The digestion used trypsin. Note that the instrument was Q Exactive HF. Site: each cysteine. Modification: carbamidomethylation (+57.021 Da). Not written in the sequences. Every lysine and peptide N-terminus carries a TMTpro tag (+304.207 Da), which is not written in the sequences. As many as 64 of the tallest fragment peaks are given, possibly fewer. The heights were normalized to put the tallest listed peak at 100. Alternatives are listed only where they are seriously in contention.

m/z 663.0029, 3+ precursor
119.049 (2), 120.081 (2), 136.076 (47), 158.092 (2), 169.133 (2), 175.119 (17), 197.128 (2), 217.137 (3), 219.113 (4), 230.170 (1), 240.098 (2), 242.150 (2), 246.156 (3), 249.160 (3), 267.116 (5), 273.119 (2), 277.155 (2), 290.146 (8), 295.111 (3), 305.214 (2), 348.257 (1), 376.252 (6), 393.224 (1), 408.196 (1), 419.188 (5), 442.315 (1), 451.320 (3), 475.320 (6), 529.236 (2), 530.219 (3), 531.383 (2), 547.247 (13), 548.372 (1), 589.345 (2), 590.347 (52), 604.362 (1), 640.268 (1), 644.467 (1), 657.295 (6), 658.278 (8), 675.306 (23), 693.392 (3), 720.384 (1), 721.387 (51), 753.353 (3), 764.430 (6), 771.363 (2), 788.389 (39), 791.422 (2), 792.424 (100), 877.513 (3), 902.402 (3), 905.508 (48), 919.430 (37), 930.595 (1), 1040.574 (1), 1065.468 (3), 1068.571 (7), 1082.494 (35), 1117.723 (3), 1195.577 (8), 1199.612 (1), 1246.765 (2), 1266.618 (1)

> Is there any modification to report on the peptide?
Modifications to report: none.

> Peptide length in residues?
Residue count: 14.

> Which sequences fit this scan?
AVDMALYMLQQEDR
Confidence in the match: 99%

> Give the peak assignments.
immonium Y (136.076), y1-NH3 (158.092), y1 (175.119), internal LQ (242.150), internal LY-CO (249.160), internal YM-CO (267.116), y2-NH3 (273.119), internal LY (277.155), y2 (290.146), internal YM (295.111), cleaved tag (305.214), a1 (348.257), b1 (376.252), internal LYM (408.196), y3 (419.188), b2 (475.320), y4-H2O (529.236), y4-NH3 (530.219), y4 (547.247), b3 (590.347), y5-H2O (657.295), y5-NH3 (658.278), y5 (675.306), a4 (693.392), b4 (721.387), a5 (764.430), y6-NH3 (771.363), y6 (788.389), b5 (792.424), a6 (877.513), y7-NH3 (902.402), b6 (905.508), y7 (919.430), a7 (1040.574), y8-NH3 (1065.468), b7 (1068.571), y8 (1082.494), y9 (1195.577), b8 (1199.612), y10 (1266.618)

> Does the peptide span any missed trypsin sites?
No missed sites.

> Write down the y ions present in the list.
y1, y2, y3, y4, y5, y6, y7, y8, y9 and y10.

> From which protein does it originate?
Lysophosphatidic acid phosphatase type 6 (Acp6, F6Q1U6), residues 268 to 281.